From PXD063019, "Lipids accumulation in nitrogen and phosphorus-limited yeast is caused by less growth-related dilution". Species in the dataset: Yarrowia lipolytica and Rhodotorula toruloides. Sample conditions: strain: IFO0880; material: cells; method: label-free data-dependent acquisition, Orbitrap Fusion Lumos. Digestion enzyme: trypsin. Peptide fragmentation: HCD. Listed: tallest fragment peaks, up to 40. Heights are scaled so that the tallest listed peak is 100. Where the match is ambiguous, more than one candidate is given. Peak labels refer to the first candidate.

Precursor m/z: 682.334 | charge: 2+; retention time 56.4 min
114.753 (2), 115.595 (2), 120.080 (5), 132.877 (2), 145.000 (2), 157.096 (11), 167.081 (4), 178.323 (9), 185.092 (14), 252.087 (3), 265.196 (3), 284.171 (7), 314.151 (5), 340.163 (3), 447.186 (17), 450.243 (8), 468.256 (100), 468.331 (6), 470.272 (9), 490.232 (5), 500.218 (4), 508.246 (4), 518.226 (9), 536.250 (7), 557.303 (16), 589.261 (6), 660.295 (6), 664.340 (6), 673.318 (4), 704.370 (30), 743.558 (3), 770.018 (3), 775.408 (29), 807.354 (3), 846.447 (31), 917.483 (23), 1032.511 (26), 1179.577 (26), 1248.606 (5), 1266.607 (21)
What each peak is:
- 470.272: y4
- 557.303: y5 +S
- 704.370: y6 +F
- 775.408: y7 +A
- 846.447: y8 +A
- 917.483: y9 +A
- 1032.511: y10 +D
- 1179.577: y11 +F
- 1266.607: y12 +S
- 185.092: b2 +PS
- 447.186: b4 +FD
- 518.226: b5 +A
- 589.261: b6 +A
- 660.295: b7 +A
- 450.243: y9-H2O++
- 508.246: y10-NH3++
- 1248.606: y12-H2O
- 167.081: b2-H2O
- 314.151: b3-H2O
- 500.218: b5-H2O
- 157.096: a2
- 490.232: a5
- 120.080: immonium F
Likeliest peptide: PSFDAAAFSPTPR
Est. probability: 0.99
Competing matches: none
Modifications: none; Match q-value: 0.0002; Neutral mass: 1362.653 Da